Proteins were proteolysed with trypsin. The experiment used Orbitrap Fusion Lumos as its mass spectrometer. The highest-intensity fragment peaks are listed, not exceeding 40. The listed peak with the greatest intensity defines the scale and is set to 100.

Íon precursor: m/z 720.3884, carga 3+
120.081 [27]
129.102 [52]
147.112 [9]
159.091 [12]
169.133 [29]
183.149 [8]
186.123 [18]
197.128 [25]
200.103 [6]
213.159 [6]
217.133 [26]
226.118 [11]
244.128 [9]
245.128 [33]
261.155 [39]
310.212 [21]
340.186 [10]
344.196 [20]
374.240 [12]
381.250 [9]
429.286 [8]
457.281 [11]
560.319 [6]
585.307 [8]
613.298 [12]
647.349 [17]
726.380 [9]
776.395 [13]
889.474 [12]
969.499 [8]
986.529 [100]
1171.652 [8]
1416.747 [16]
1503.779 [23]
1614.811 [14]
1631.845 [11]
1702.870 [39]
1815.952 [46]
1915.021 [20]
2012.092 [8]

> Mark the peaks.
147.11 y1
261.16 y2
374.24 y3
560.32 y4
647.35 y5
776.40 y6
889.47 y7
986.53 y8
1171.65 y10
1416.75 y13
1503.78 y14
1631.85 y15
1702.87 y16
1815.95 y17
1915.02 y18
2012.09 y19
245.13 b2
344.20 b3
457.28 b4
129.10 y1-H2O
244.13 y2-NH3
969.50 y8-NH3
1614.81 y15-NH3
726.38 b7-NH3
217.13 a2
429.29 a4
169.13 int PV-CO
186.12 int GK
197.13 int PV
200.10 int AQ
213.16 int VL
310.21 int PVL
340.19 int PLE
381.25 int PVLA
613.30 int PLESW
120.08 imm. F
159.09 imm. W

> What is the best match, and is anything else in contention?
FPVLAQSSGTGKPLESWINK
Conf.: secure

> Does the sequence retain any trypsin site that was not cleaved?
It has none.